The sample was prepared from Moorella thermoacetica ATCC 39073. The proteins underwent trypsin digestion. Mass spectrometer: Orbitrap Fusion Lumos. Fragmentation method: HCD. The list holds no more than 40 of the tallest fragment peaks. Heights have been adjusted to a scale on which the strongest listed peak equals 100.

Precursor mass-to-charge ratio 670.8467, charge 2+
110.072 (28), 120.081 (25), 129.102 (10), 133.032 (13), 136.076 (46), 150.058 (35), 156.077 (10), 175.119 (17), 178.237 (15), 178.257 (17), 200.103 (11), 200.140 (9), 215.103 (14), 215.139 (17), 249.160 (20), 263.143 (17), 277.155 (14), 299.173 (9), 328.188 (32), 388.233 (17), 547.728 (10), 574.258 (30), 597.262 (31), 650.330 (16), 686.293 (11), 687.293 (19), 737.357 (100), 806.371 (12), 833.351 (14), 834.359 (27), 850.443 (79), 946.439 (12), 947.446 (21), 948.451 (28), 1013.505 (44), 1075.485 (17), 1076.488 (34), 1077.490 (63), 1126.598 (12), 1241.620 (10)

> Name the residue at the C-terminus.
R, that is, arginine.

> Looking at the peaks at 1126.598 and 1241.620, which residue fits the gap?
It works out to 115.022, which fits aspartate (D) (residue mass 115.027).

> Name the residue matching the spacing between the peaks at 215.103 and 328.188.
They sit 113.085 apart, and that matches leucine or isoleucine (L/I) (residue mass 113.084).

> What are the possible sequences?
VDLYISFDNVR (confident)

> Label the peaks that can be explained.
120.081: F immonium
136.076: Y immonium
175.119: y1
215.103: b2
249.160: int. LY-28
277.155: int. LY
328.188: b3
388.233: y3
650.330: y5
737.357: y6
850.443: y7
1013.505: y8
1126.598: y9
1241.620: y10

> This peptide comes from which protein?
D-xylose-binding periplasmic protein (Moth_2022, Q2RGX1), residues 144 to 154.

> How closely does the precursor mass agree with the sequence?
Calculated m/z: 670.8459; error: +1.2 ppm.

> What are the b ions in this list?
b2 and b3.